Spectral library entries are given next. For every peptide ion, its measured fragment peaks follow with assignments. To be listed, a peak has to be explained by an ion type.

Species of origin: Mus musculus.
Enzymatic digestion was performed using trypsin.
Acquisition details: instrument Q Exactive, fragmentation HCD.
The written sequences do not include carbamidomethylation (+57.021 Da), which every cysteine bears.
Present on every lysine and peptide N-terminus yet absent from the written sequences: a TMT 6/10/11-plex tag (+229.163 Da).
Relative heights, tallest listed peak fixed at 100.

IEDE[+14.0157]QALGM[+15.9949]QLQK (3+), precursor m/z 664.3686
101.071 <22> (imm Q)
157.134 <4> (internal-AL-CO)
185.129 <5> (internal-AL)
205.064 <20> (internal-GM[+15.9949])
214.155 <4> (internal-QL-CO)
230.170 <67> (whole tag)
242.150 <7> (internal-QL)
272.124 <4> (internal-E[+14.0157]Q)
276.102 <12> (internal-M[+15.9949]Q)
315.260 <8> (a1)
333.123 <13> (internal-GM[+15.9949]Q)
343.254 <15> (b1)
359.250 <3> (y1-NH3)
376.276 <100> (y1)
446.206 <6> (internal-LGM[+15.9949]Q)
472.297 <16> (b2)
486.324 <11> (y2-H2O)
487.307 <41> (y2-NH3)
504.335 <93> (y2)
587.324 <91> (b3)
617.419 <38> (y3)
728.451 <16> (y4-NH3)
730.383 <30> (b4)
745.476 <12> (y4)
830.447 <7> (a5)
858.441 <38> (b5)
901.482 <4> (a6)
929.479 <43> (b6)
1042.563 <11> (b7)
1099.578 <4> (b8)
1100.585 <5> (b8 isotope)
ID confidence: highly likely, 90%

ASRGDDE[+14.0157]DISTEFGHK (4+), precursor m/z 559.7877
102.055 <14> (imm E)
110.072 <54> (imm H)
120.081 <54> (imm F)
167.093 <8> (internal-GH-CO)
195.088 <9> (internal-GH)
201.124 <4> (internal-IS)
230.170 <63> (whole tag)
231.098 <4> (internal-TE)
257.171 <53> (y2^2)
272.674 <4> (b3^2)
285.682 <15> (y3^2)
301.208 <8> (b1)
358.698 <22> (b5^2)
359.220 <7> (y4^2)
359.248 <4> (y1-NH3)
376.276 <87> (y1)
414.733 <4> (y5-H2O^2)
416.212 <48> (b6^2)
487.741 <6> (b7^2)
509.263 <5> (y7-NH3^2)
513.335 <19> (y2)
536.251 <6> (b8-H2O^2)
545.255 <100> (b8^2)
570.356 <26> (y3)
601.797 <17> (b9^2)
636.307 <16> (b10-H2O^2)
645.313 <11> (b10^2)
686.831 <13> (b11-H2O^2)
695.837 <6> (b11^2)
717.425 <9> (y4)
751.352 <5> (b12-H2O^2)
760.357 <6> (b12^2)
760.858 <9> (b12^2 isotope)
814.390 <5> (b6-NH3)
831.413 <4> (b6)
1089.500 <6> (b8)
ID confidence: highly likely, 90%

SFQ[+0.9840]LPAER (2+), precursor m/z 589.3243
102.055 <6> (imm E)
112.087 <8> (imm R-NH3)
120.081 <8> (imm F)
141.102 <10> (internal-PA-CO)
157.108 <4> (y1-H2O)
158.092 <20> (y1-NH3)
169.097 <18> (internal-PA)
175.119 <97> (y1)
230.170 <55> (whole tag)
277.117 <4> (internal-FQ[+0.9840])
287.135 <8> (y2-NH3)
289.207 <11> (a1)
298.140 <14> (internal-PAE)
317.202 <21> (b1)
358.171 <5> (y3-NH3)
436.274 <7> (a2)
455.224 <23> (y4-NH3)
464.270 <14> (b2)
472.251 <14> (y4)
565.318 <20> (a3)
568.309 <4> (y5-NH3)
585.335 <32> (y5)
593.312 <100> (b3)
678.402 <11> (a4)
706.397 <48> (b4)
803.447 <5> (b5)
861.444 <7> (y7)
874.481 <7> (b6)
ID confidence: almost certain, 99%

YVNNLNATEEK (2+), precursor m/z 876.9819
136.076 <4> (imm Y)
230.171 <100> (whole tag)
365.240 <12> (a1)
376.276 <27> (y1)
393.234 <30> (b1)
464.309 <4> (a2)
492.303 <12> (b2)
505.319 <10> (y2)
606.346 <12> (b3)
634.360 <4> (y3)
720.388 <11> (b4)
735.410 <3> (y4)
868.468 <4> (p-NH3^2)
920.486 <3> (y6)
1018.553 <3> (b7)
ID confidence: almost certain, 99%